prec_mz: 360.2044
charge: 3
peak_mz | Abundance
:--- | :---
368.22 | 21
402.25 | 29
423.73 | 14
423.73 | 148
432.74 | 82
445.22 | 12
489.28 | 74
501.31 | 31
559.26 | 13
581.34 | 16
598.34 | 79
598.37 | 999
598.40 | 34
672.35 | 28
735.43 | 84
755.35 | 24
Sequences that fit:
* TLEHPVNIR (prob. 99%)
Calculated monoisotopic mass: 1077.5931 Da
Precursor error: -1.6 ppm
Bond coverage: 6 of 8
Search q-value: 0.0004
Source protein: Spore-coat protein, manganese catalase (cotCB, Q189E4)
Location: 7-15
Protein's organism: Clostridioides difficile
Precursor neutral mass: 1077.591 Da
Order not shown by the fragments: N7-R9
Peak annotations: y5 (598.37), y7-H2O^2+ (423.73), y6 (735.43), y7^2+ (432.74), y8^2+ (489.28), y4 (501.31), y3 (402.25), y6^2+ (368.22), y5-NH3 (581.34)

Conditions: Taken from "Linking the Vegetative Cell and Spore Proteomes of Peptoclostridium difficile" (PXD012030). The sample originates from Clostridioides difficile 630. The sample: strain: 630; method: 15N metabolic labelling; ZIC-HILIC fractionation; nanoLC FT-ICR MS/MS. Proteolysis was carried out with trypsin.